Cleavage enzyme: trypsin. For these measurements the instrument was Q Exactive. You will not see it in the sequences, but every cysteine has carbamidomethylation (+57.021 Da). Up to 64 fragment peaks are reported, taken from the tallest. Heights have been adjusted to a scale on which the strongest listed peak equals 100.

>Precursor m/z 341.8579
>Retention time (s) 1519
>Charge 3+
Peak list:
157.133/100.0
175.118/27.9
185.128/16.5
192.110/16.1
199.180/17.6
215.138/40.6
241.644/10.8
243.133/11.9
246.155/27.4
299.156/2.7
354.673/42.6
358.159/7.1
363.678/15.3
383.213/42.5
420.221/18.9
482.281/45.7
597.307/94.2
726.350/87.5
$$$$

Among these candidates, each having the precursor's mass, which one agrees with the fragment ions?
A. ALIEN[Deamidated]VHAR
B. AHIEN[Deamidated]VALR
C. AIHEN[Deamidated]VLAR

Which one? A, ALIEN[Deamidated]VHAR.

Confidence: very high
Peak labels: [(157.133, "a2"), (597.307, "y5"), (726.350, "y6"), (482.281, "y4"), (354.673, "y6-H2O++"), (383.213, "y3"), (215.138, "IE-CO internal"), (175.118, "y1"), (246.155, "y2"), (420.221, "y7++"), (185.128, "b2"), (192.110, "y3++"), (363.678, "y6++"), (243.133, "IE internal"), (241.644, "y4++"), (358.159, "IEN[Deamidated] internal"), (299.156, "y5++")]